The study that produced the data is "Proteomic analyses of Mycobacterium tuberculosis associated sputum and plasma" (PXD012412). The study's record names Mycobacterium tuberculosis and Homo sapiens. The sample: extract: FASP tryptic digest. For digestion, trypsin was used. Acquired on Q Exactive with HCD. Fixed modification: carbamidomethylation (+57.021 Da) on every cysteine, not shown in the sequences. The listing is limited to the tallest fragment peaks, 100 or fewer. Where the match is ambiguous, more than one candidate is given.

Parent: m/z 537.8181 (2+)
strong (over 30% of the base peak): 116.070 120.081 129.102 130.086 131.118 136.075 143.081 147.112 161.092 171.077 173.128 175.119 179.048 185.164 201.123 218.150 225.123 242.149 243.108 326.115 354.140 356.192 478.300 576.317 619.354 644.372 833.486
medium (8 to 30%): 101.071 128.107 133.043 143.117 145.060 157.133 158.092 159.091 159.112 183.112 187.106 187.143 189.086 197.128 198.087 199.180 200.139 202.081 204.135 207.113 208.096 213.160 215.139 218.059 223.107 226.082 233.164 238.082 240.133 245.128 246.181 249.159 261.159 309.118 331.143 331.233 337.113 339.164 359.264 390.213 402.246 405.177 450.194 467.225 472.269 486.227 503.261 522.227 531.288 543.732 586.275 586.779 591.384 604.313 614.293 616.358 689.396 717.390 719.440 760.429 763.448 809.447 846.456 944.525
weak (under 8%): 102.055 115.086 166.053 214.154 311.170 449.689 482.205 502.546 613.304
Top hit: LQNQLFIAK
Conf.: 99%
Modifications: none; Formula: C50H83N13O13; Monoisotopic mass: 1073.6233 Da; Bonds covered: 7 of 8; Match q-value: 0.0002; Taxon: Homo sapiens; Order not shown by the fragments: L1-Q2
Identified fragments: 101.071 = imm Q, 120.081 = imm F, 129.102 = y1-H2O, 130.086 = y1-NH3, 147.112 = y1, 200.139 = y2-H2O, 201.123 = y2-NH3, 214.154 = a2, 218.150 = y2, 225.123 = b2-NH3, 242.149 = b2, 331.233 = y3, 339.164 = b3-NH3, 356.192 = b3, 467.225 = b4-NH3, 478.300 = y4, 503.261 = internal-NQLF, 591.384 = y5, 719.440 = y6, 833.486 = y7, 944.525 = y8-NH3